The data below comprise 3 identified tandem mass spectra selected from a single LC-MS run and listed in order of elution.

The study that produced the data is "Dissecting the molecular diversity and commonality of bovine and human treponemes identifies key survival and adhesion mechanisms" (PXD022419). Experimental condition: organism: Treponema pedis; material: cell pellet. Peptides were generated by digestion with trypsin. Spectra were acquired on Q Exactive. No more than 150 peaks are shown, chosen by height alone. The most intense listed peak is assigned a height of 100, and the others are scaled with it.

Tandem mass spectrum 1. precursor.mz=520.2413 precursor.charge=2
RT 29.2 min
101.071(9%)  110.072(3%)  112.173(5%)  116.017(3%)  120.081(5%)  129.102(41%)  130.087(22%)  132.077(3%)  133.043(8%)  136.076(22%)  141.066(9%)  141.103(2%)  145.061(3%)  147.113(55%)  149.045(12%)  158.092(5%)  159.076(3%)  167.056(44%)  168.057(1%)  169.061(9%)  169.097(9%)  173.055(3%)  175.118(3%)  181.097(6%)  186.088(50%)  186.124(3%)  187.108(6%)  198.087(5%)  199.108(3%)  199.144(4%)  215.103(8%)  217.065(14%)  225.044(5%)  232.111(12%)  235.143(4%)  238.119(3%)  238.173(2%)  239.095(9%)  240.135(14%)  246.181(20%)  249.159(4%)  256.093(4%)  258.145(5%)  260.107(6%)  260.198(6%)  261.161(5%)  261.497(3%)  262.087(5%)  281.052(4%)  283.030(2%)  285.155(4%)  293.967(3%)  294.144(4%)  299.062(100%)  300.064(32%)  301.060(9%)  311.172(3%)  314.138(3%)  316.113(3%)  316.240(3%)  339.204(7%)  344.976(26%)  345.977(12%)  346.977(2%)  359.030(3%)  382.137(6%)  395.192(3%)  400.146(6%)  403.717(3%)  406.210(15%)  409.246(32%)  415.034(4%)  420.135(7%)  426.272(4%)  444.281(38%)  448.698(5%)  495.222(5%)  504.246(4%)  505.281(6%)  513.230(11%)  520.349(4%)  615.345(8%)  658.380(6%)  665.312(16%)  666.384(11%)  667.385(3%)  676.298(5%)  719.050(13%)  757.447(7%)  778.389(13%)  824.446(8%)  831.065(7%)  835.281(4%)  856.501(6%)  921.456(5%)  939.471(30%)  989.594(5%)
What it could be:
1) M[Oxidation]NIC[Carbamidomethyl]VC[Carbamidomethyl]VK [99%]
Intensity explained: 21% | Stretches of unproven order: M1-N2
Peak assignments:
- 147.11: y1 +K
- 246.18: y2 +V
- 406.21: y3 +C[Carbamidomethyl]
- 505.28: y4 +V
- 665.31: y5 +C[Carbamidomethyl]
- 778.39: y6 +I
- 262.09: b2 +M[Oxidation]N
- 129.10: y1-H2O
- 130.09: y1-NH3
- 198.09: b2-CH4SO
- 311.17: b3-CH4SO
- 133.04: imm(C(cam))

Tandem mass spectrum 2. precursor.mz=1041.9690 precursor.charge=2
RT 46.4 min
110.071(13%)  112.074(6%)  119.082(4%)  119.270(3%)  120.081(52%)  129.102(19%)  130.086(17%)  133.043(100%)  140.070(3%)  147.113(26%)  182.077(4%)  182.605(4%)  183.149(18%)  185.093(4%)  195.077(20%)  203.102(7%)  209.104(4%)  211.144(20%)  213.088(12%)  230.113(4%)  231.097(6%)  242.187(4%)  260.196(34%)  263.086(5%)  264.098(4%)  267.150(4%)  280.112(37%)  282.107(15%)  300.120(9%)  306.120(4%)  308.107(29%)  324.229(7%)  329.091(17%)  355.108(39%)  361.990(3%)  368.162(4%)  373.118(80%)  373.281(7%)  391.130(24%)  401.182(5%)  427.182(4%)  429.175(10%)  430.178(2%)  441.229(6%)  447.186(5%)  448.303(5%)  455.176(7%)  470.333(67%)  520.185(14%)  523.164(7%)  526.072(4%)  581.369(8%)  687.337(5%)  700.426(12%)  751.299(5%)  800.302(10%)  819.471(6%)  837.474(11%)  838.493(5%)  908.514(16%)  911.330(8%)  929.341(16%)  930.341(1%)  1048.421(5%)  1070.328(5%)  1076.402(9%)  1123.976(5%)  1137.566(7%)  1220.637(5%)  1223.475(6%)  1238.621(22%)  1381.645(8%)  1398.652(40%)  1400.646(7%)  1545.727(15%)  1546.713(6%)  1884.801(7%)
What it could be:
1) ETC[Carbamidomethyl]FFC[Carbamidomethyl]TNDAHTEPLLK [99%]
Intensity explained: 71% | Stretches of unproven order: E1-T2, N8-D9, T12-E13
Peak assignments:
- 147.11: y1 +K
- 260.20: y2 +L
- 373.28: y3 +L
- 470.33: y4 +P
- 700.43: y6 +TE
- 837.47: y7 +H
- 908.51: y8 +A
- 1137.57: y10 +ND
- 1238.62: y11 +T
- 1398.65: y12 +C[Carbamidomethyl]
- 1545.73: y13 +F
- 231.10: b2 +ET
- 391.13: b3 +C[Carbamidomethyl]
- 129.10: y1-H2O
- 130.09: y1-NH3
- 242.19: y2-H2O
- 581.37: y5-H2O
- 819.47: y7-H2O
- 1220.64: y11-H2O
- 1381.65: y12-NH3
- 213.09: b2-H2O
- 373.12: b3-H2O
- 520.19: b4-H2O
- 203.10: a2
- 183.15: internal PL-CO
- 209.10: internal AH
- 211.14: internal PL
- 280.11: internal C[Carbamidomethyl]F-CO
- 308.11: internal C[Carbamidomethyl]F
- 324.23: internal PLL
- 455.18: internal C[Carbamidomethyl]FF
- 110.07: imm(H)
- 120.08: imm(F)
- 133.04: imm(C(cam))

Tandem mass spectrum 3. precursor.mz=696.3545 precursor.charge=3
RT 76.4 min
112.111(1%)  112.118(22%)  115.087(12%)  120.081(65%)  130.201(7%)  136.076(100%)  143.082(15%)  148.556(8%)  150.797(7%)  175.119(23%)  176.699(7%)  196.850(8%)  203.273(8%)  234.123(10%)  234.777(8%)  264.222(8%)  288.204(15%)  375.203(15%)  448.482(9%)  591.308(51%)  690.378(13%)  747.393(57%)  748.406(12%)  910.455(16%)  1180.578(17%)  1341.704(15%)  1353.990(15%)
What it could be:
1) AAEFLNFIGDVYGVSSEIR [90%]
Intensity explained: 70% | Stretches of unproven order: E3-V11, S15-E17
Peak assignments:
- 175.12: y1 +R
- 288.20: y2 +I
- 591.31: y5 +SSE
- 690.38: y6 +V
- 747.39: y7 +G
- 910.46: y8 +Y
- 143.08: b2 +AA
- 115.09: a2
- 375.20: internal FLN
- 120.08: imm(F)
- 136.08: imm(Y)